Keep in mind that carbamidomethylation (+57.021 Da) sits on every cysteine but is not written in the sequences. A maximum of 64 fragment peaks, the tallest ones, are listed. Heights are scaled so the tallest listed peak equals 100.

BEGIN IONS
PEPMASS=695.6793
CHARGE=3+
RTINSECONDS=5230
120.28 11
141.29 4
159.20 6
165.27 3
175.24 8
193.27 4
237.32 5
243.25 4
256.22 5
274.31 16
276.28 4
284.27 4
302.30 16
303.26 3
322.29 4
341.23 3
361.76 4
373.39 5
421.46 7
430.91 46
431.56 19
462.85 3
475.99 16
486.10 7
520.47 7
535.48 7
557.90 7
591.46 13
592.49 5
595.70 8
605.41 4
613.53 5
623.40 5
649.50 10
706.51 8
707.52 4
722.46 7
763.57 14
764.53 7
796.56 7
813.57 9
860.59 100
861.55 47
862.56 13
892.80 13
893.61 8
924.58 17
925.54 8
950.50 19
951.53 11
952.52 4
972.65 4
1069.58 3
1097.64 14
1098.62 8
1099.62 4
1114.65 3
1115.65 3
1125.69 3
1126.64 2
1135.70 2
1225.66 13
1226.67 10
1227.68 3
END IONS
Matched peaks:
  175.24 y1 +R
  274.31 y2 +V
  373.39 y3 +V
  520.47 y4 +F
  591.46 y5 +A
  706.51 y6 +D
  763.57 y7 +G
  860.59 y8 +P
  430.91 y8++
  1135.70 y10 +FQ
  892.80 y16++
  972.65 y17++ +C
  302.30 b2 +(+42.01)-VC
  623.40 b5 +PSH
  722.46 b6 +V
  361.76 b6++
  950.50 b8 +LD
  475.99 b8++
  1097.64 b9 +F
  1225.66 b10 +Q
  613.53 b10++
  284.27 b2-H2O
  605.41 b5-H2O
  120.28 immonium F
  592.49 y5 iso1
  707.52 y6 iso1
  764.53 y7 iso1
  861.55 y8 iso1
  951.53 b8 iso1
  1098.62 b9 iso1
  1226.67 b10 iso1
Best match: (+42.01)-VCPSHVLDFQPGDAFVVR
Certainty: 85%
Mods: acetylation on the N-terminus; Calculated monoisotopic mass: 2084.0149 Da; Precursor mass error: +0.5 ppm; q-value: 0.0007; Measured neutral mass: 2084.016 Da

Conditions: The sample was prepared from Arabidopsis thaliana. Sample conditions: material: seedlings; time: 10 days old. Peptides were generated by digestion with trypsin. The instrument used was Orbitrap Fusion. Fragment tolerance: 0.5 m/z.